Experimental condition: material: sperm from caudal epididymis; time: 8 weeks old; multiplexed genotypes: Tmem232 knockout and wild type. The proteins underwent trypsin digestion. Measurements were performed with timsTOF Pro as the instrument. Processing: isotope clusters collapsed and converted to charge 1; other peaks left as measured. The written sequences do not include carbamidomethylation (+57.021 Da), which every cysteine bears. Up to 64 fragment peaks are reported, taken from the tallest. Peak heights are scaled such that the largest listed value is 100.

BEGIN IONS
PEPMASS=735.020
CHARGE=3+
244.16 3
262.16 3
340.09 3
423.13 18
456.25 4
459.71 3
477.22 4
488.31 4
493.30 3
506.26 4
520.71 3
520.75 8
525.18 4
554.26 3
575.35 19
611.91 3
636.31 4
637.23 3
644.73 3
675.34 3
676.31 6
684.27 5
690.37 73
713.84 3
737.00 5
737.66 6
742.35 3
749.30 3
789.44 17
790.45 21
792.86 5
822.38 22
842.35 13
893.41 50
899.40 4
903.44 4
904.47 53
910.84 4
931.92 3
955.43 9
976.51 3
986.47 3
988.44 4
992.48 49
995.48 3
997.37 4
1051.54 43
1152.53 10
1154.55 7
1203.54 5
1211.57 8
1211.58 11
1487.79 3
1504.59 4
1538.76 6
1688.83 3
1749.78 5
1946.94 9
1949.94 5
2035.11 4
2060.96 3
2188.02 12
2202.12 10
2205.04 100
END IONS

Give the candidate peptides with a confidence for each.
1) KLFCSADAVCFDVDSTVIR - very strong, 99%

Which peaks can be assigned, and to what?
{"y5": 575.35, "y6 +D": 690.37, "y7 +V": 789.44, "y8 +D": 904.47, "y9 +F": 1051.54, "y10 +C": 1211.57, "b5": 636.31, "b7 +AD": 822.38, "b8 +A": 893.41, "b9 +V": 992.48, "internal CFD": 423.13}

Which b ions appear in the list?
b5, b7, b8 and b9.

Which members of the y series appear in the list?
y5, y6, y7, y8, y9 and y10.

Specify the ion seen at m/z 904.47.
m/z 904.47 is y8: the last 8 residues (DVDSTVIR), charge 1+.